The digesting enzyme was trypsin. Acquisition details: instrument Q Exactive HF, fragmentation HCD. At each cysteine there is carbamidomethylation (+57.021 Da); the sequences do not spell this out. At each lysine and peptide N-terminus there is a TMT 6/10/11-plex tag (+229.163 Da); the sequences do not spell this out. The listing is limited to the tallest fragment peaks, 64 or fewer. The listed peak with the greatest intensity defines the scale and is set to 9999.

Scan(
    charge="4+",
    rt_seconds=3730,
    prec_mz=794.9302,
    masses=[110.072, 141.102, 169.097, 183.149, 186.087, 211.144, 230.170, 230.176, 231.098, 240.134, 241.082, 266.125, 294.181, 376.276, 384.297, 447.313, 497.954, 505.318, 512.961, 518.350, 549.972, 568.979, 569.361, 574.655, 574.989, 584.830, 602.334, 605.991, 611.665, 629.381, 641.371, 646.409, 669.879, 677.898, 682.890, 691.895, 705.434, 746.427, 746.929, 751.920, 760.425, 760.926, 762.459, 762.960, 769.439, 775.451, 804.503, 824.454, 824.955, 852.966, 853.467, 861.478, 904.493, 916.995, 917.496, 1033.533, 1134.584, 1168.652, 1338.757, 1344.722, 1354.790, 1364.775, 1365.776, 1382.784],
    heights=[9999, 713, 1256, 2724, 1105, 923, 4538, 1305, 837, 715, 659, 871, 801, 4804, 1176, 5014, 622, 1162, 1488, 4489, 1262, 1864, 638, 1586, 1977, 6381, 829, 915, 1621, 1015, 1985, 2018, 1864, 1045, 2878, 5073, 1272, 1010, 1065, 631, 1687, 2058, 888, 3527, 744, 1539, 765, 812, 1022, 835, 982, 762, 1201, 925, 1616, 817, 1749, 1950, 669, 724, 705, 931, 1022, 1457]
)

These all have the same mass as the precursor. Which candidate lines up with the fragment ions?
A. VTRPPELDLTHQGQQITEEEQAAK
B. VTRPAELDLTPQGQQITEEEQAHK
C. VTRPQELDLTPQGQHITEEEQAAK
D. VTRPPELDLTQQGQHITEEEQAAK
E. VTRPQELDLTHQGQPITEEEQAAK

E fits best. Matched b and y ions stand at 8 for A, 2 for B, 13 for C, 8 for D and 21 for E.

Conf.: 0.99
Peak identities: 376.276 [y1] | 447.313 [y2] | 518.350 [y3] | 646.409 [y4] | 775.451 [y5] | 904.493 [y6] | 1033.533 [y7] | 1134.584 [y8] | 1344.722 [y10] | 1168.652 [b8] | 584.830 [b8^2] | 641.371 [b9^2] | 1382.784 [b10] | 691.895 [b10^2] | 760.425 [b11^2] | 824.454 [b12^2] | 549.972 [b12^3] | 852.966 [b13^2] | 568.979 [b13^3] | 916.995 [b14^2] | 611.665 [b14^3] | 629.381 [y4-17] | 569.361 [b3-17] | 1364.775 [b10-18] | 682.890 [b10-18^2] | 1354.790 [a10] | 183.149 [internal PI-28] | 186.087 [internal QG] | 211.144 [internal PI] | 231.098 [internal TE] | 266.125 [internal HQ] | 110.072 [H immonium] | 230.170 [cleaved tag] | 760.926 [b11^2 isotope] | 824.955 [b12^2 isotope] | 853.467 [b13^2 isotope] | 917.496 [b14^2 isotope] | 1365.776 [b10-18 isotope]